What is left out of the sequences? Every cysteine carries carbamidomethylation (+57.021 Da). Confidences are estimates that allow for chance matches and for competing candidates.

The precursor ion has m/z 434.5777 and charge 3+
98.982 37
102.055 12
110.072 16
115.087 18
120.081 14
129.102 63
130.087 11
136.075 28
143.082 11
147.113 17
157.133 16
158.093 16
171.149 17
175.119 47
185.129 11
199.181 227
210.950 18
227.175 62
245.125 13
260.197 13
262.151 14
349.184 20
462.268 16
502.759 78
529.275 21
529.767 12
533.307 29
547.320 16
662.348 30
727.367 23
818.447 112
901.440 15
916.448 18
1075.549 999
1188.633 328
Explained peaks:
m/z 175.119: y_1
m/z 262.151: y_2
m/z 349.184: y_3
m/z 462.268: y_4
m/z 533.307: y_5
m/z 662.348: y_6
m/z 818.447: y_7
m/z 502.759: y_9++
m/z 1075.549: y_10
m/z 1188.633: y_11
m/z 227.175: b_2
m/z 158.093: y_1-NH3
m/z 245.125: y_2-NH3
m/z 916.448: y_8-NH3
m/z 529.275: y_10-H2O++
m/z 529.767: y_10-NH3++
m/z 199.181: a_2
m/z 115.087: internal AA-CO
m/z 143.082: internal AA
m/z 157.133: internal LA-CO
m/z 185.129: internal LA
m/z 102.055: Imm-E
Best match: LLAADREALSSR
Match confidence: very high, 99%
Modified residues: none | Precursor mass error: +1.0 ppm | Matched intensity: 88% | Protein match: TAFII55 protein conserved region domain-containing protein (SMACR_02827, A0A8S9A1T7) | Residues: 352-363 | Observed mass: 1300.711 Da | Residues whose order the peaks leave open: A4-D5

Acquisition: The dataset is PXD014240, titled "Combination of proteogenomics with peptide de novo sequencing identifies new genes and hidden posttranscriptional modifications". Species sampled: Sordaria macrospora. Sample conditions: strain: R19027 (wild type); genotype: wild type; genome: PRJNA391581; material: mycelium; time: 7 days; medium: BMM liquid medium; method: trypsin digestion, pH 8. Protease for the digest: trypsin.